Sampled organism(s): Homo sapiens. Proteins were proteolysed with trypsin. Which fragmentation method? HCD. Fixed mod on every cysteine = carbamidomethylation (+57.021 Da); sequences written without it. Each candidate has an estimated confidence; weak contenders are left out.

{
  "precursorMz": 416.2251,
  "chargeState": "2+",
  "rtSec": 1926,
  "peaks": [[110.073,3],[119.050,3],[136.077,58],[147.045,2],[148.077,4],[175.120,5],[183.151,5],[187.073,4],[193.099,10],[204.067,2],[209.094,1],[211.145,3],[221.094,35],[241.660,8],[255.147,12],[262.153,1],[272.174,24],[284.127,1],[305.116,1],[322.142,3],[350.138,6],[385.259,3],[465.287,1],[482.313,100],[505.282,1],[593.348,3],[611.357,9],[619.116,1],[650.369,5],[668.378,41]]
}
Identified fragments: imm Y at 136.077 | y1 at 175.120 | int(PI-CO) at 183.151 | int(GQ[Deamidated]) at 187.073 | a2 at 193.099 | int(PI) at 211.145 | b2 at 221.094 | y4++ at 241.660 | y2-NH3 at 255.147 | y2 at 272.174 | int(GQ[Deamidated]P) at 284.127 | a3 at 322.142 | b3 at 350.138 | y3 at 385.259 | y4-NH3 at 465.287 | y4 at 482.313 | y5 at 611.357 | y6 at 668.378
Candidate: YGQ[Deamidated]PIPR (prob. 99%)
Formula: C38H58N10O11; Calculated monoisotopic mass: 830.4287 Da; Taxon: Homo sapiens; Observed mass: 830.436 Da; Residues the ladder does not order: none